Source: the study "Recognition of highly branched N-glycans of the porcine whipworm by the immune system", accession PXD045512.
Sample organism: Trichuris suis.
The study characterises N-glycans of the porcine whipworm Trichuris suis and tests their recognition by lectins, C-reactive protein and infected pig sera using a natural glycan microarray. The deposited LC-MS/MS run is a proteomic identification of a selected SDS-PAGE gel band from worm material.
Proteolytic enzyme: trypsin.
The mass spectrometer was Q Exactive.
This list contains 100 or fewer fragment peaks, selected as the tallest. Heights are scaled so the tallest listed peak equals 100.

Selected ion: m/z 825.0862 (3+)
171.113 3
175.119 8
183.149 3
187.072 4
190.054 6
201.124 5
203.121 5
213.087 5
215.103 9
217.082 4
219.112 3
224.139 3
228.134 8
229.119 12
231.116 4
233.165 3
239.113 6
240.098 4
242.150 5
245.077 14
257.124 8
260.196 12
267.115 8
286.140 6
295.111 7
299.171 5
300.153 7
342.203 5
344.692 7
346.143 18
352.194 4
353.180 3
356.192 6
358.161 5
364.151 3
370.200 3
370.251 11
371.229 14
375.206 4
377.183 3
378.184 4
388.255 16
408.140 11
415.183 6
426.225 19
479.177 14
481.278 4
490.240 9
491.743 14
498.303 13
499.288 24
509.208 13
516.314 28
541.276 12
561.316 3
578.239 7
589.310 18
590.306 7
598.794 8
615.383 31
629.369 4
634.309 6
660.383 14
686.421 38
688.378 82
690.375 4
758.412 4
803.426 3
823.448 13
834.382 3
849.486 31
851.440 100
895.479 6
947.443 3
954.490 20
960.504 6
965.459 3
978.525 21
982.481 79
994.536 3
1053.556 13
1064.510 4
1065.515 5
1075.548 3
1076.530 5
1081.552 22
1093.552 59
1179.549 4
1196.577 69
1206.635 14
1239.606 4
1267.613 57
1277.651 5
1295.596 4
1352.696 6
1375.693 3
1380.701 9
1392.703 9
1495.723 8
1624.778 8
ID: RGFEVVYMVDAIDEYAVQQLK
Match probability: 0.99
Could also be: none
Mods: none
Calculated monoisotopic mass: 2472.2359 Da
Mass error: +0.4 ppm
Matched intensity: 87%
Neutral mass: 2472.237 Da
Residues whose order the peaks leave open: R1-E4, L20-K21
Annotation: 171.113 is internal-AV; 187.072 is internal-DA; 201.124 is internal-EV-CO; 203.121 is internal-MV-CO; 215.103 is internal-VD; 217.082 is internal-DE-CO; 228.134 is internal-VQ; 229.119 is internal-EV; 231.116 is internal-MV; 242.150 is internal-QL; 245.077 is internal-DE; 257.124 is internal-QQ; 260.196 is y2; 267.115 is internal-YM-CO; 286.140 is internal-VDA; 295.111 is internal-YM; 299.171 is internal-AVQ; 300.153 is internal-DAI; 344.692 is b6++; 346.143 is internal-MVD; 356.192 is internal-VQQ; 358.161 is internal-IDE; 364.151 is internal-EYA; 371.229 is y3-NH3; 388.255 is y3; 408.140 is internal-DEY; 415.183 is internal-DAID; 426.225 is b7++; 479.177 is internal-DEYA; 490.240 is b4; 491.743 is b8++; 498.303 is y4-H2O; 499.288 is y4-NH3; 509.208 is internal-YMVD; 516.314 is y4; 541.276 is b9++; 561.316 is a5; 589.310 is b5; 598.794 is b10++; 615.383 is y5; 634.309 is b11++; 660.383 is a6; 686.421 is y6; 688.378 is b6; 823.448 is a7; 849.486 is y7; 851.440 is b7; 954.490 is a8; 965.459 is b8-NH3; 978.525 is y8; 982.481 is b8; 1053.556 is a9; 1075.548 is y9-H2O; 1076.530 is y9-NH3; 1081.552 is b9; 1093.552 is y9; 1179.549 is b10-NH3; 1196.577 is b10; 1206.635 is y10; 1267.613 is b11; 1352.696 is a12; 1380.701 is b12; 1392.703 is y12; 1495.723 is b13; 1624.778 is b14